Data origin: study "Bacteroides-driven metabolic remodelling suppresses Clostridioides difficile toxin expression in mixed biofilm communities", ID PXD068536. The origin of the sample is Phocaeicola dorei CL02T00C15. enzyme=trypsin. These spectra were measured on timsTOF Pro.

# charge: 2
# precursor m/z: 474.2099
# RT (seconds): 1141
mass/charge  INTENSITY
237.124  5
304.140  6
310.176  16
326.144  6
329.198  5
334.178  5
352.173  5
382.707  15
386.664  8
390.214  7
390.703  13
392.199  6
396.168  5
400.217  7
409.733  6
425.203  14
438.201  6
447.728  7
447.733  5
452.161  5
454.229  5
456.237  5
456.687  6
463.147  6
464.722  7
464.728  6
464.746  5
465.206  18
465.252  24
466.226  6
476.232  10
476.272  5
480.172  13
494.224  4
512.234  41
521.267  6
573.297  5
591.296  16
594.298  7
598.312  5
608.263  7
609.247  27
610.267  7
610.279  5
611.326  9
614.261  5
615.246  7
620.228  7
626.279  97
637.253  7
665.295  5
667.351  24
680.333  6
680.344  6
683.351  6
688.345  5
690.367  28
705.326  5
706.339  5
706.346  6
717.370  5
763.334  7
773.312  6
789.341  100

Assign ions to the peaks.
{"y2 +YK": 310.176, "y3 +D": 425.203, "y4 +S": 512.234, "y5 +N": 626.279, "y6 +Y": 789.341, "y4-18": 494.224, "y5-18": 608.263, "y5-17": 609.247, "y6-17^2+": 386.664, "b6-18": 620.228, "parent-18^2+": 465.206, "internal YNSD": 480.172}

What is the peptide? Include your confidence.
GTYNSDYK 0.99

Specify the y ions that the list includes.
y2, y3, y4, y5 and y6.